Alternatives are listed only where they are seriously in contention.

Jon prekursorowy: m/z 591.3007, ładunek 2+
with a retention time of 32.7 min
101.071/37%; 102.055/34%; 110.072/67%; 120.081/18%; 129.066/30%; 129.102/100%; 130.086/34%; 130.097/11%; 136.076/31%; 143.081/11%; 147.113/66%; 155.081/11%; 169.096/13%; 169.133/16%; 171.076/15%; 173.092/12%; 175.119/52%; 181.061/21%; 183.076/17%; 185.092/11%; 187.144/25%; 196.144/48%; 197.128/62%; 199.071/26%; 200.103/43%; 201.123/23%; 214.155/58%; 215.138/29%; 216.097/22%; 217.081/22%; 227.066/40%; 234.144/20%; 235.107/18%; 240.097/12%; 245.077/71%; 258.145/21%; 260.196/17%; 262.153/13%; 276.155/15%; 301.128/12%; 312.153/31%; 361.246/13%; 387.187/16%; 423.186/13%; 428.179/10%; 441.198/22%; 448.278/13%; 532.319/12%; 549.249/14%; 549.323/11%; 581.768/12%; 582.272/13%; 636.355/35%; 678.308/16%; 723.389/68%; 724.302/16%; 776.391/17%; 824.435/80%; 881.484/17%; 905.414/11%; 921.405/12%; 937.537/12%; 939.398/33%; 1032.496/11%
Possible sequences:
- EDITSSTSTLK | 99%
Theoretical neutral mass: 1180.5823 Da
Precursor error: +3.8 ppm
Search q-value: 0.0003
Protein: LD01527p (ssp3, Q9VJ35)
Position in protein: 581-591
Order not shown by the fragments: E1-D2
Assignments:
mz,ion
147.113,y1
260.196,y2
361.246,y3
448.278,y4
549.323,y5
636.355,y6
723.389,y7
824.435,y8
245.077,b2
129.102,y1-H2O
130.086,y1-NH3
227.066,b2-H2O
441.198,b4-H2O
102.055,a1
217.081,a2

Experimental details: Species: Drosophila melanogaster. Digestion enzyme: trypsin. Instrument used: Q Exactive. Fragmentation used: HCD.